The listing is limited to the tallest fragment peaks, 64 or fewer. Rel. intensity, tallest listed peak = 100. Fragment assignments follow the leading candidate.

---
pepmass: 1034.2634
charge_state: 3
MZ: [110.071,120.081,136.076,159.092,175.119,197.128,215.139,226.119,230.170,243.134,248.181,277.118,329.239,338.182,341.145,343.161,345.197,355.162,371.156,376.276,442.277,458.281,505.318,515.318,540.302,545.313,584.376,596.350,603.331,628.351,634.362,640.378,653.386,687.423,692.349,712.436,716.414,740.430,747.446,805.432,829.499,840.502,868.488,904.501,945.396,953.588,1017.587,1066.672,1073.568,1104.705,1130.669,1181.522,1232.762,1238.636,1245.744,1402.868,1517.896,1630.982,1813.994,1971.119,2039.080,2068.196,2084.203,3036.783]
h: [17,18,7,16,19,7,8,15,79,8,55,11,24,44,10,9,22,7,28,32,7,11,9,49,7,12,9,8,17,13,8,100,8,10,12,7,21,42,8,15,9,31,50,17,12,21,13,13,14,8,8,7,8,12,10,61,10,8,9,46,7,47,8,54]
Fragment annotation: 230.170 [tag ion] | 1402.868 [y8] | 1971.119 [y13] | 376.276 [y1] | 840.502 [b6-CH4SO] | 345.197 [b1] | 953.588 [b7-CH4SO] | 904.501 [b6] | 805.432 [b5] | 1017.587 [b7] | 1066.672 [b8-CH4SO] | 628.351 [b4-CH4SO] | 692.349 [b4] | 545.313 [b3] | 458.281 [b2] | 341.145 [int(PNE)] | 1517.896 [y9] | 505.318 [y2] | 1104.705 [y5] | 1130.669 [b8] | 747.446 [y4] | 1232.762 [y6] | 634.362 [y3] | 2084.203 [y14] | 1630.982 [y10]
Top hit: [TMT6plex]-DLSM[Oxidation]IVLLPNEIDGLQK[TMT6plex]LEEK[TMT6plex] (0.99)
Calculated monoisotopic mass: 3099.7710 Da
Precursor mass error: -0.8 ppm
Explained intensity: 37%

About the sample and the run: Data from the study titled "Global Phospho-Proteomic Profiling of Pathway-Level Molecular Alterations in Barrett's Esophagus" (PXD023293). Sampled organism(s): Homo sapiens. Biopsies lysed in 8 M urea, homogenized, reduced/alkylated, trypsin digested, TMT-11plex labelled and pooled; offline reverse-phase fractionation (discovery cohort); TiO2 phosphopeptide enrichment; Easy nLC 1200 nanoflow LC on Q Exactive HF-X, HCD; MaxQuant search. The sample: material: esophageal biopsy; multiplexed: Barrett's esophagus, paired adjacent normal and non-Barrett's control biopsies. The protease here was trypsin. The spectra were recorded on Q Exactive HF-X. Fragment m/z values are singly charged equivalents where a charge could be assigned, and as recorded otherwise.